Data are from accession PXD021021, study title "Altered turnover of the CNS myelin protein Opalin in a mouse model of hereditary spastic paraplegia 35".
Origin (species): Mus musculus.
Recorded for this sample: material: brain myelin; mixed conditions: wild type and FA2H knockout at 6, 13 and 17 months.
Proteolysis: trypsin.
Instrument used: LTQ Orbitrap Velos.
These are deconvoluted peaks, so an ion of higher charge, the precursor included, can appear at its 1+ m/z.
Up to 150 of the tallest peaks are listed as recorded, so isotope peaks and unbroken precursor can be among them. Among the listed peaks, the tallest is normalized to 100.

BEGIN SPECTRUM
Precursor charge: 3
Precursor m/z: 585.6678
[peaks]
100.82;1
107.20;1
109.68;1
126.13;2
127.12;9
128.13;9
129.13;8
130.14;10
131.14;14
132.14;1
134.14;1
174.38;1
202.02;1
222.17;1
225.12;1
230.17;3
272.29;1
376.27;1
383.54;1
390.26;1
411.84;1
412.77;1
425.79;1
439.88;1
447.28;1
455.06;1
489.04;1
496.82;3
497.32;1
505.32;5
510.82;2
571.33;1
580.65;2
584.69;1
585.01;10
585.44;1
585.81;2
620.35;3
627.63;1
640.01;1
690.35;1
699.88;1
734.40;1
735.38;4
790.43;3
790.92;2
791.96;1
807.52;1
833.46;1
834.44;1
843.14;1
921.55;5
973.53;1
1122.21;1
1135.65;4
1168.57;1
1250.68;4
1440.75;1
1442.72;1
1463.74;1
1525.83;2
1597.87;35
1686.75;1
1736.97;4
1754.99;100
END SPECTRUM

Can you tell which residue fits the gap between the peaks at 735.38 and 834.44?
The distance between the peaks is 99.06, which fits the residue mass of valine (V), 99.07.

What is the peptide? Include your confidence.
[TMT6plex]-K[TMT6plex]GYNVN[Deamidated]DEK[TMT6plex]
Assignment confidence: 0.99

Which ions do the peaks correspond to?
126.13 tag reporter, 127.12 tag reporter, 128.13 tag reporter, 129.13 tag reporter, 130.14 tag reporter, 131.14 tag reporter, 132.14 tag reporter+i, 230.17 intact tag, 376.27 y1, 505.32 y2, 510.82 b5^2, 620.35 y3, 735.38 y4, 807.52 b3, 834.44 y5, 1135.65 b6, 1168.57 y8, 1250.68 b7, 1754.99 p

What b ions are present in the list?
b3, b5, b6 and b7.